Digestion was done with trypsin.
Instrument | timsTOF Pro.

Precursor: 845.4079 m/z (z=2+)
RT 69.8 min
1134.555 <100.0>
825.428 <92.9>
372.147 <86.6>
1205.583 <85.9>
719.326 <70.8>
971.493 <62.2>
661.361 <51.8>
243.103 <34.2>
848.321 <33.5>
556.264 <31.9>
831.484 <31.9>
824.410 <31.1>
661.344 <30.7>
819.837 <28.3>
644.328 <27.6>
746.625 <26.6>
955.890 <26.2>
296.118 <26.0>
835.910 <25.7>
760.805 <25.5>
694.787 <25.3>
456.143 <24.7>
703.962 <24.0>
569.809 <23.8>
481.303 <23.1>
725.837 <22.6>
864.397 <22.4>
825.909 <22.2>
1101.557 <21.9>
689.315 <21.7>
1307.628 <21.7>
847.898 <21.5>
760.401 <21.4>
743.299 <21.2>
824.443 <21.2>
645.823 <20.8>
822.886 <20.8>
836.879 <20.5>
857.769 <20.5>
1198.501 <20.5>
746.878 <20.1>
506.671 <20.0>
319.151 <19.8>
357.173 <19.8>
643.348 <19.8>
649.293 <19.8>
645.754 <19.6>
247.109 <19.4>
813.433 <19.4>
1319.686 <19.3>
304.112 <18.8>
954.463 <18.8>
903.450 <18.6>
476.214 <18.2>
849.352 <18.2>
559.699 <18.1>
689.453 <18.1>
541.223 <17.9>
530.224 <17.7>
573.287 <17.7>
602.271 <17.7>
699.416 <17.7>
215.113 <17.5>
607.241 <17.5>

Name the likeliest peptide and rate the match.
NQELAYFYPELFR (almost certain, 99%)

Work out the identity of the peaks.
a2 215.11 | b2 243.10 | b3 372.15 | b5 556.26 | y5-H2O 643.35 | y5-NH3 644.33 | y5 661.36 | b6 719.33 | y6 824.41 | precursor-NH3++ 836.88 | b7-NH3 849.35 | y7-NH3 954.46 | y7 971.49 | y8 1134.56 | y9 1205.58

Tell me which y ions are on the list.
y5, y6, y7, y8 and y9.